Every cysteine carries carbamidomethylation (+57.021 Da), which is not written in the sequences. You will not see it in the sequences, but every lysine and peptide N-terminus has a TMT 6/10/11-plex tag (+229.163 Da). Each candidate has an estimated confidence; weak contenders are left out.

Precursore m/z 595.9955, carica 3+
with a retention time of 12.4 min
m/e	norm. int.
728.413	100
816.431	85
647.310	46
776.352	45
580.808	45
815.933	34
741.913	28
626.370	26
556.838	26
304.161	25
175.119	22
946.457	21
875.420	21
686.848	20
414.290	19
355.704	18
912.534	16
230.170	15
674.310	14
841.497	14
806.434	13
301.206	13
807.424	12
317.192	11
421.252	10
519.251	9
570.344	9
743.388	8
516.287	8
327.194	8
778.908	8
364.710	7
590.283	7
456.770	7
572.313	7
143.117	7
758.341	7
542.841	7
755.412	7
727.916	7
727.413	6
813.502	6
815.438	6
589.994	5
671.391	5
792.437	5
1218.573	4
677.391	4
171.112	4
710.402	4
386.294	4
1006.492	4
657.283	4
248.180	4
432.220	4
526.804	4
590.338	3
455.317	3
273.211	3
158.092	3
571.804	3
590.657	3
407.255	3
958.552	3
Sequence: ALPDEKPGSEER
Confidence in the match: 99%
Modifications: only the fixed ones
Molecular formula: C71[13C]8H130N18[15N]2O26
Monoisotopic mass: 1784.9674 Da
Precursor error: -1.5 ppm
Matched intensity: 35%
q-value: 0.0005
Measured neutral mass: 1784.965 Da
Marked peaks:
ion	m/z
y1-17	158.092
y1	175.119
intact tag	230.170
a1	273.211
b1	301.206
y2	304.161
a2	386.294
b2	414.290
y7^2+	516.287
b6^2+	556.838
y8-18^2+	571.804
y8^2+	580.808
precursor-18^3+	589.994
b4	626.370
y6-17	657.283
y6	674.310
b9^2+	677.391
y10^2+	686.848
a5	727.413
b10^2+	741.913
y11^2+	743.388
b5	755.412
b11^2+	806.434

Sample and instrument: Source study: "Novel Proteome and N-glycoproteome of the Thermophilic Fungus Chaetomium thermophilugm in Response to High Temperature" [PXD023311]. The biological material was derived from Thermochaetoides thermophila. Conditions of this sample: strain: CGMCC 3.17990; material: mycelium; medium: CCM medium; time: 3 days growth; temperature: 30, 50 and 55 °C mixed in one TMT set; fraction: 5. Enzymatic digestion was performed using trypsin. The spectra come from Q Exactive Plus, and fragmentation was by HCD.